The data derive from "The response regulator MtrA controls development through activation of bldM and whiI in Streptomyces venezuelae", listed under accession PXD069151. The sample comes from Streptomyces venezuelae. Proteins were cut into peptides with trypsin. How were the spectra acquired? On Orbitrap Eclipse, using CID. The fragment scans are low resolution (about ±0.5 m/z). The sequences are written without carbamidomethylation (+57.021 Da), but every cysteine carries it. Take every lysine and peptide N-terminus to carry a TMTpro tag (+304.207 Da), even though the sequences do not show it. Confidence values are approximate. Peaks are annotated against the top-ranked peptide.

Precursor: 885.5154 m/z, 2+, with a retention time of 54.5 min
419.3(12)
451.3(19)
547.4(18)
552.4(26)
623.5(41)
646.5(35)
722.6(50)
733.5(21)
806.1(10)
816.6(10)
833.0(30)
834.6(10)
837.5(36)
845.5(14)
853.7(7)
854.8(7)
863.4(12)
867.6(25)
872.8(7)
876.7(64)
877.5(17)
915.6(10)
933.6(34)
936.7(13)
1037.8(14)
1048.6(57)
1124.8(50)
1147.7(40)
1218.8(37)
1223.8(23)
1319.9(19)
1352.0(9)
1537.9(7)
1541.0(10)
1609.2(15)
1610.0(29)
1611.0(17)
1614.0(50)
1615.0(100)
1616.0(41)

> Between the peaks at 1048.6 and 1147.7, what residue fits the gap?
gap=99.1; residue=valine (V); residue mass=99.1

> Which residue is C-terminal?
Lysine [K].

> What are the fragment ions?
y1 +K: 451.3
y2 +T: 552.4
y3 +A: 623.5
y4 +V: 722.6
y5 +D: 837.5
y6 +V: 936.7
y7 +T: 1037.8
y8 +S: 1124.8
y9 +V: 1223.8
y10 +Q: 1352.0
b1 +N: 419.3
b2 +Q: 547.4
b3 +V: 646.5
b4 +S: 733.5
b5 +T: 834.6
b6 +V: 933.6
b7 +D: 1048.6
b8 +V: 1147.7
b9 +A: 1218.8
b10 +T: 1319.9
b5-H2O: 816.6
b6-H2O: 915.6
p-H2O(2+): 876.7

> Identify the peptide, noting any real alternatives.
NQVSTVDVATK
Assignment confidence: 0.99

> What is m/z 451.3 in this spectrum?
Peak m/z 451.3 -> y1: the last residue (K), charge 1+.

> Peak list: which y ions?
y1, y2, y3, y4, y5, y6, y7, y8, y9 and y10.

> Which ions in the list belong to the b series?
b1, b2, b3, b4, b5, b6, b7, b8, b9 and b10.